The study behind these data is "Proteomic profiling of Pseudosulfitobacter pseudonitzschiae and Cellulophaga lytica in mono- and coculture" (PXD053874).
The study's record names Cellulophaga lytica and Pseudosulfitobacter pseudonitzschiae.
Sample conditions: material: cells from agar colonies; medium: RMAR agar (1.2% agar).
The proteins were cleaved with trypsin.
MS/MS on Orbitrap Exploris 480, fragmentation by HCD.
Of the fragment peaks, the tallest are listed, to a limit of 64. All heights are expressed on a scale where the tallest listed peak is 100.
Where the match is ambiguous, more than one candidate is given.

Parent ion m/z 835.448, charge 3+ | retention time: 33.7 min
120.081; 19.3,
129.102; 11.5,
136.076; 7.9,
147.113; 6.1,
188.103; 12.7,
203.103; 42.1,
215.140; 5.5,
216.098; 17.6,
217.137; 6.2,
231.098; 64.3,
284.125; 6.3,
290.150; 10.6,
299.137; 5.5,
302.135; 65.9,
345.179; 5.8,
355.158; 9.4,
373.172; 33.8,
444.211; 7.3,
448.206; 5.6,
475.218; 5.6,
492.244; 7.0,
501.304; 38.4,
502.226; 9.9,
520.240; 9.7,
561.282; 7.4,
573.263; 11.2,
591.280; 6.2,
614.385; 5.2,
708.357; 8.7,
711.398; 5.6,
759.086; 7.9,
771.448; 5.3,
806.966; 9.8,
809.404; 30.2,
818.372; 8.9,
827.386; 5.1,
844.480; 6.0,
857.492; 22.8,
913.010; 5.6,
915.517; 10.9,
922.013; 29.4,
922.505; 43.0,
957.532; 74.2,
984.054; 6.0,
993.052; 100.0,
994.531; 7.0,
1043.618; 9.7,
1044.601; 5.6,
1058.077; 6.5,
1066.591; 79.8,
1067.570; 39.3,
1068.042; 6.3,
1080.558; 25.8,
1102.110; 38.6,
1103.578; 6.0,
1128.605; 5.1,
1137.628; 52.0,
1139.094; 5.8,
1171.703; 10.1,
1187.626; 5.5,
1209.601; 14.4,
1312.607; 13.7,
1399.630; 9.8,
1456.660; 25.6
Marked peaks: 147.113 = y1 +K; 501.304 = y5; 614.385 = y6 +L; 844.480 = y8 +ET; 915.517 = y9 +A; 1043.618 = y10 +K; 1171.703 = y11 +K; 771.448 = y14^2 +EQI; 806.966 = y15^2 +A; 857.492 = y16^2 +T; 922.013 = y17^2 +E; 957.532 = y18^2 +A; 993.052 = y19^2 +A; 1066.591 = y20^2 +F; 1102.110 = y21^2 +A; 1137.628 = y22^2 +A; 231.098 = b2 +TE; 302.135 = b3 +A; 373.172 = b4 +A; 520.240 = b5 +F; 591.280 = b6 +A; 129.102 = y1-H2O; 913.010 = y17-H2O^2; 984.054 = y19-H2O^2; 1058.077 = y20-NH3^2; 1128.605 = y22-H2O^2; 284.125 = b3-H2O; 355.158 = b4-H2O; 502.226 = b5-H2O; 573.263 = b6-H2O; 203.103 = a2; 345.179 = a4; 492.244 = a5; 215.140 = int(TL); 290.150 = int(AAF); 120.081 = Imm-F
Sequence: TEAAFAAETAEQIKKAETLPSGLK, very high
Modified residues: none | Elemental formula: C110H182N28O38 | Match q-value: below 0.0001 | Source protein: peptidylprolyl isomerase (Celly_0268, F0RH65) | Species: Cellulophaga lytica | Observed mass: 2503.322 Da | Order taken from the database: T1-E2, E11-I13, E17-T18, P20-L23